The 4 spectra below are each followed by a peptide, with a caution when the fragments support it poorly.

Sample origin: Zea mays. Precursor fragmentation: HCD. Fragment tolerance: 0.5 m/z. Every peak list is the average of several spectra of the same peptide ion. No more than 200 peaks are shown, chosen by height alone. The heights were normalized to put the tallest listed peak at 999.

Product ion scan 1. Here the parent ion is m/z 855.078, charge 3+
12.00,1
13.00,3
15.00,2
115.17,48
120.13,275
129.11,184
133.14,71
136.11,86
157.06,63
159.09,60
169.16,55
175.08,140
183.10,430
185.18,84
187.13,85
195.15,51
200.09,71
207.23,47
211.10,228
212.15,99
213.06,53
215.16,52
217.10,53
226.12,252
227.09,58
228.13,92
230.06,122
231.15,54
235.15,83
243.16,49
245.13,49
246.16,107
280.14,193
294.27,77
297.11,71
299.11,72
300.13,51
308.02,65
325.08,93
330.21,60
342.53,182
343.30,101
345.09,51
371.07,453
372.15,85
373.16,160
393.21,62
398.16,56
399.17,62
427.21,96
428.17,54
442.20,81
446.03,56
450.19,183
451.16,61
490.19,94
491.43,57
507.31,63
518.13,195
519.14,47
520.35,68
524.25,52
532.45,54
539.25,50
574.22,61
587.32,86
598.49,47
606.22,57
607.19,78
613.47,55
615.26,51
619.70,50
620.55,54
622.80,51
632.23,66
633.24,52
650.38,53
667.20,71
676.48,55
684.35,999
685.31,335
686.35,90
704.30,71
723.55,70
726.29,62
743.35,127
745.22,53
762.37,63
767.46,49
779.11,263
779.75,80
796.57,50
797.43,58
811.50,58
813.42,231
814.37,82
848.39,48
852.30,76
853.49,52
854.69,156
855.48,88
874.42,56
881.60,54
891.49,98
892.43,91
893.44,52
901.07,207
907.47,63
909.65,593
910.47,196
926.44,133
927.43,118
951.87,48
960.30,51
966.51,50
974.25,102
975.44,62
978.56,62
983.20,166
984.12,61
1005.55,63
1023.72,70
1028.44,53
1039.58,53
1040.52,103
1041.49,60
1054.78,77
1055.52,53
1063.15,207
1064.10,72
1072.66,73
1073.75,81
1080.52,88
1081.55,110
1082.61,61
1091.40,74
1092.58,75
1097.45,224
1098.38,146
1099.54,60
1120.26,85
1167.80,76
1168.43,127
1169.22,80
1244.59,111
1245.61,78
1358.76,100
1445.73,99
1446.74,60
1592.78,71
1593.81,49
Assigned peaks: F immonium 120.13 | y(1)-H2O 157.06 | y(1) 175.08 | a(3) 200.09 | b(3) 228.13 | y(2) 246.16 | b(4) 325.08 | y(3) 393.21 | y(4) 450.19 | y(4) M+1 451.16 | y(5) 587.32 | y(6) 684.35 | y(6) M+1 685.31 | y(14)(2+) 797.43 | y(7) 813.42 | y(7) M+1 814.37 | y(16)-H2O(2+) 901.07 | y(16)(2+) 909.65 | y(8) 926.44 | y(10)-H2O 1080.52 | y(10)-NH3 1081.55 | y(10)-NH3 M+1 1082.61 | y(19)(2+) 1120.26 | y(20)(2+) 1168.43 | y(22)-H2O(2+) 1244.59
Best match: GGIPIC(cam)FPQFSNFGN(deam)LEPHGFAR (0.35); alternatively GGIPIC(cam)FPQ(deam)FSNFGNLEPHGFAR (0.30); alternatively GGIPIC(cam)FPQFSN(deam)FGNLEPHGFAR (0.30)
Too few site-determining ions to place the modification firmly.

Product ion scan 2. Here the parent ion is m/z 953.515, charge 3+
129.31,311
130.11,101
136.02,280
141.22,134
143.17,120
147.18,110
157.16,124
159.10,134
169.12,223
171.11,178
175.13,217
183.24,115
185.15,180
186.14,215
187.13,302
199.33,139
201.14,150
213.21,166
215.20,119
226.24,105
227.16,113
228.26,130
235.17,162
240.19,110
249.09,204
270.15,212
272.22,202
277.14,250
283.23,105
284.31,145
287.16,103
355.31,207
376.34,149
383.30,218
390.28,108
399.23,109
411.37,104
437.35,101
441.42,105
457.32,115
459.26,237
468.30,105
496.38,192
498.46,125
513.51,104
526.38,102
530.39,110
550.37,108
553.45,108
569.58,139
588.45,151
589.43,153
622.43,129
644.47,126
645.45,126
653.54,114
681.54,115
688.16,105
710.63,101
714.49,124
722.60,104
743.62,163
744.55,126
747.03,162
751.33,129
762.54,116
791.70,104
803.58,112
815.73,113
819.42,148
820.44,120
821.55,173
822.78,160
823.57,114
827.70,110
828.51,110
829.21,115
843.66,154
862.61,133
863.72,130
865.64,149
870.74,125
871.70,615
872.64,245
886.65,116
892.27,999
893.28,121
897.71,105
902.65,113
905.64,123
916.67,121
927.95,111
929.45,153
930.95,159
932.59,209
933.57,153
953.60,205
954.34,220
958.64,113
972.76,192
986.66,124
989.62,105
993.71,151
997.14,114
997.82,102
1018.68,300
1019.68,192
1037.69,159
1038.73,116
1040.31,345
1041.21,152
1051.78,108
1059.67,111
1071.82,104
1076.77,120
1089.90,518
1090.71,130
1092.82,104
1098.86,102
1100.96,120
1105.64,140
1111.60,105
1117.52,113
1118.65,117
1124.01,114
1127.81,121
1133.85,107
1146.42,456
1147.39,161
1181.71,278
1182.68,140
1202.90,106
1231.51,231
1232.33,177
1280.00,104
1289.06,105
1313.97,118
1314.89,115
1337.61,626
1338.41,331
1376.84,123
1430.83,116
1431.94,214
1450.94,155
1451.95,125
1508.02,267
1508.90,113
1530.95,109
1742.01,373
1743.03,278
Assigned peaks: y(1)-H2O 157.16 | b(2)-NH3 169.12 | y(1) 175.13 | b(2) 186.14 | b(3) 283.23 | y(4)-NH3 457.32 | b(6)-H2O 550.37 | y(5) 588.45 | y(16)(2+) or y(8) 871.70 | y(25)(3+) 892.27 | y(9) 1018.68 | y(9) M+1 1019.68 | y(19)(2+) 1040.31 | y(20)(2+) 1089.90 | y(21)(2+) 1146.42 | y(10) 1181.71 | y(10) M+1 1182.68 | y(22)(2+) 1202.90 | y(23)(2+) 1231.51 | y(25)(2+) 1337.61 | y(13) 1450.94 | y(13) M+1 1451.95 | y(16) 1742.01 | y(16) M+1 1743.03
Best match: GQPDGLIVSHLPHGPTAYFGLLNVVTR (0.99)

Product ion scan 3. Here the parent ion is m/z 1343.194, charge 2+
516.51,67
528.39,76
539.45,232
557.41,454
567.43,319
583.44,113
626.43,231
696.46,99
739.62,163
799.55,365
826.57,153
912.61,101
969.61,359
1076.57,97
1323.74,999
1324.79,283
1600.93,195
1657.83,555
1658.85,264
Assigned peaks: b(6)-H2O 539.45 | b(6) 557.41 | y(5) 567.43 | b(8)-H2O 739.62 | y(7) 799.55 | b(9)-H2O 826.57 | y(8) 912.61 | y(9) 969.61 | y(12) 1323.74 | y(12) M+1 1324.79 | y(14) 1600.93 | y(15) 1657.83 | y(15) M+1 1658.85
Best match: GSSVIIISSIAGYNPEQGLTMYGVTK (0.90)

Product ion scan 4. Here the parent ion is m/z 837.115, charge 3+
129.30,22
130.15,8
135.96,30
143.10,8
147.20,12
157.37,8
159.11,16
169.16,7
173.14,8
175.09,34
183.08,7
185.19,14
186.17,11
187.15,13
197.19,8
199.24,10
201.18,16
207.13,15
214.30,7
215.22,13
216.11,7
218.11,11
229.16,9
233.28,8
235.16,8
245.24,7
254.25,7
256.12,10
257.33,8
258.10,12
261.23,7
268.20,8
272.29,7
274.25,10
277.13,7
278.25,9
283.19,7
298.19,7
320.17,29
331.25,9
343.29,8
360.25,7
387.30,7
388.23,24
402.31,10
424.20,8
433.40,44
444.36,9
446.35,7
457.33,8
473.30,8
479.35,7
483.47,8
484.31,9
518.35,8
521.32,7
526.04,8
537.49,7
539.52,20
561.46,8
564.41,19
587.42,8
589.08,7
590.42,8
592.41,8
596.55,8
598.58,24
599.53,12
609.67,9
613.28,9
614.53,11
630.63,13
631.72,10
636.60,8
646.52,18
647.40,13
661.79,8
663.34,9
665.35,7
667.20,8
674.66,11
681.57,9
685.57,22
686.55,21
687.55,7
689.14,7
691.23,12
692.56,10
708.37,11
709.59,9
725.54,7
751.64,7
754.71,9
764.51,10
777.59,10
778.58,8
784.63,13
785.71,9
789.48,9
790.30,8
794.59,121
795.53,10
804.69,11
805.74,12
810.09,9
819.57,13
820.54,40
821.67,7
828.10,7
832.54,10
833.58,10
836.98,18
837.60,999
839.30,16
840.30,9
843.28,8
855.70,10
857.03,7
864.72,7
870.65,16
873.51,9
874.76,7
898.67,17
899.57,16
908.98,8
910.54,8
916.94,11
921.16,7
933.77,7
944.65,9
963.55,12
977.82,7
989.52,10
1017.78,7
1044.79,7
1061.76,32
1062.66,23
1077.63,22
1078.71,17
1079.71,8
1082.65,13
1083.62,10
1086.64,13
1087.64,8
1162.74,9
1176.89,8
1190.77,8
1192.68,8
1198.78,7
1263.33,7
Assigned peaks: y(1) 147.20 | a(2) 187.15 | b(2)-H2O 197.19 | y(2)-NH3 201.18 | b(2) 215.22 | y(2) 218.11 | b(3)-H2O 254.25 | b(3) 272.29 | y(3) 331.25 | b(4) 387.30 | y(4) 402.31 | b(5) 484.31 | b(11)(2+) 539.52 | y(6) 598.58 | y(6) M+1 599.53 | b(13)-H2O(2+) 630.63 | y(7) 685.57 | y(8) 784.63 | y(8) M+1 785.71 | b(8)-H2O 789.48 | y(16)(2+) 794.59 | y(9) 899.57 | b(11) 1077.63 | b(11) M+1 1078.71 | b(12) 1190.77 | y(24)(2+) 1198.78
Best match: ITGDPSVHNGVISAVYN(deam)VSPVALAK (0.75); alternatively ITGDPSVHN(deam)GVISAVYNVSPVALAK (0.20)
Too few site-determining ions to place the modification firmly.